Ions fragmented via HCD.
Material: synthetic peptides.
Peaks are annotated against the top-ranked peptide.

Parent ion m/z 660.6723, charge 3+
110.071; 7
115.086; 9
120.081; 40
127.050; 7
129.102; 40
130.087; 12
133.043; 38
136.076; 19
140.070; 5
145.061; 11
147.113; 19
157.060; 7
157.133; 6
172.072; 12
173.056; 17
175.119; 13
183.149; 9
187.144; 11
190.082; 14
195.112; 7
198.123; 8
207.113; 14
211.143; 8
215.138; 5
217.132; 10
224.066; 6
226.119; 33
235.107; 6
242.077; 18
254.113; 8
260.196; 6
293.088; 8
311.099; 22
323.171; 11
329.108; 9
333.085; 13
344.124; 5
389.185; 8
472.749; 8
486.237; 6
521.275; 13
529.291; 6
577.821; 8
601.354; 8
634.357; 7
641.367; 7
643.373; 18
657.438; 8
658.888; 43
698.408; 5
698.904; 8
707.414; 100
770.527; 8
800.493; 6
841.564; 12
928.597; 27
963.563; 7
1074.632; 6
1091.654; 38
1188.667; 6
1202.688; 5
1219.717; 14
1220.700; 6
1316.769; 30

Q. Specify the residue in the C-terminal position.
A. K, lysine.

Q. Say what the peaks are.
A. 707.414 -> y12²⁺; 658.888 -> y11²⁺; 129.102 -> y1-H2O; 120.081 -> imm. F; 1091.654 -> y9; 133.043 -> imm. C(cam); 226.119 -> int. PQ; 1316.769 -> y11; 928.597 -> y8; 136.076 -> imm. Y; 147.113 -> y1; 173.056 -> b2; 207.113 -> int. SF-CO; 1219.717 -> y10; 333.085 -> b3; 130.087 -> y1-NH3; 841.564 -> y7; 323.171 -> int. PPQ; 145.061 -> a2; 187.144 -> y3²⁺; 698.904 -> y12-NH3²⁺; 770.527 -> y6; 601.354 -> y10-H2O²⁺; 198.123 -> int. PQ-CO; 389.185 -> int. PQY; 657.438 -> y5; 195.112 -> int. PP; 1074.632 -> y9-NH3; 260.196 -> y2; 486.237 -> int. PPQY; 235.107 -> int. SF; 698.408 -> y12-H2O²⁺; 1202.688 -> y10-NH3

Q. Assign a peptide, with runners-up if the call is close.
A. DGC(cam)SFPPQYSALQRIIK - 0.99

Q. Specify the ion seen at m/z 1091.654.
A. The ion observed at m/z 1091.654 is y9. It represents the last 9 residues (YSALQRIIK), charge 1+.

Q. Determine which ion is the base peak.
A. m/z: 707.414 | Ion: y12²⁺ | Description: the last 12 residues (PPQYSALQRIIK), charge 2+

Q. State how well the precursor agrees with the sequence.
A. By calculation the m/z is 660.6718, which means an error of +0.8 ppm.

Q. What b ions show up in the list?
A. b2 and b3.